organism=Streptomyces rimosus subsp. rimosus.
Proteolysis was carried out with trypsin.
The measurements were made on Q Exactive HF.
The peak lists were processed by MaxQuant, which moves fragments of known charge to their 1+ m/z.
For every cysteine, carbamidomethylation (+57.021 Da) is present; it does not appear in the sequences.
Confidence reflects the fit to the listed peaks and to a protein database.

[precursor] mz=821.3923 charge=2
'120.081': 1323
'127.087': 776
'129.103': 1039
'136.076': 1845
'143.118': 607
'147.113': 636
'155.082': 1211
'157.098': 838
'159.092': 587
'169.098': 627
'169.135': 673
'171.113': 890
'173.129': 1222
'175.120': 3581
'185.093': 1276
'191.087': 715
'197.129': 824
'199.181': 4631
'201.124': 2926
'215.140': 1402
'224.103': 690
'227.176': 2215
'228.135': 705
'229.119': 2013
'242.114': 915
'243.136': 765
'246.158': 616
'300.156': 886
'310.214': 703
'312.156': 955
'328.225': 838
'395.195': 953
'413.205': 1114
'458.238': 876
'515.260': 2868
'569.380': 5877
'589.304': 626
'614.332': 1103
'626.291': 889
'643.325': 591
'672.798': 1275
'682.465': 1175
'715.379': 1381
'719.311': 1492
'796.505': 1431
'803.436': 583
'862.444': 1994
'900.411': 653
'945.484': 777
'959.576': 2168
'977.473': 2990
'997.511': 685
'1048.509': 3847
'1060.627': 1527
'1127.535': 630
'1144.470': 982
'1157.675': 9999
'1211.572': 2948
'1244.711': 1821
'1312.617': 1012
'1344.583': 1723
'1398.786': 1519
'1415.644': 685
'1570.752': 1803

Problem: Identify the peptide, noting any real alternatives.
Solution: DLTTYADFTVGPGER (prob. 99%)

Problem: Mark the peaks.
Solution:
120.081	imm F
136.076	imm Y
175.120	y_1
201.124	a_2
229.119	b_2
312.156	b_3-18
413.205	b_4-18
458.238	y_4
515.260	y_5
614.332	y_6
715.379	y_7
862.444	y_8
977.473	y_9
1048.509	y_10
1127.535	b_10
1211.572	y_11
1312.617	y_12

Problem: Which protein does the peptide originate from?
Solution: Trehalase (SRIMR7_32315, A0ABY3Z963), residues 186 to 200.

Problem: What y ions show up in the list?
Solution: y1, y4, y5, y6, y7, y8, y9, y10, y11 and y12.